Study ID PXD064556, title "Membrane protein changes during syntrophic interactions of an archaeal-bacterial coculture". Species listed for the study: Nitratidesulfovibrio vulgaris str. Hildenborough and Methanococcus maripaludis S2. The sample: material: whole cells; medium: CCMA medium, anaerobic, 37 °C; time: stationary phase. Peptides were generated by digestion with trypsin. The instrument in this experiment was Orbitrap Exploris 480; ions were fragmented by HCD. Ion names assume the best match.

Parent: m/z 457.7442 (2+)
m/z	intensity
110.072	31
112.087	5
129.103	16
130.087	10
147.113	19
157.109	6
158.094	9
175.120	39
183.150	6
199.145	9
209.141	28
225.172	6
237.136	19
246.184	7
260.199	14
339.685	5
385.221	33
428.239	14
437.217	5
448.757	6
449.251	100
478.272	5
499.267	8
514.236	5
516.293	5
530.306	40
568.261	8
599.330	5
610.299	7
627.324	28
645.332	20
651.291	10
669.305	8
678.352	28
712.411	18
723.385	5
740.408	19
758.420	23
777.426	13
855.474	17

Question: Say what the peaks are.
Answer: 110.072: H immonium; 209.141: a2; 678.352: y6; 147.113: y1; 237.136: b2; 129.103: y1-H2O; 777.426: y7; 130.087: y1-NH3; 651.291: b6-H2O; 568.261: b5; 669.305: b6; 246.184: y2; 437.217: b4; 339.685: y6 2+; 478.272: y4

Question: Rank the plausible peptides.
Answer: HVAEMTVK (secure)

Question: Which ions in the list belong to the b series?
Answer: b2, b4, b5 and b6.

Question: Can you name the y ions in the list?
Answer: y1, y2, y4, y6 and y7.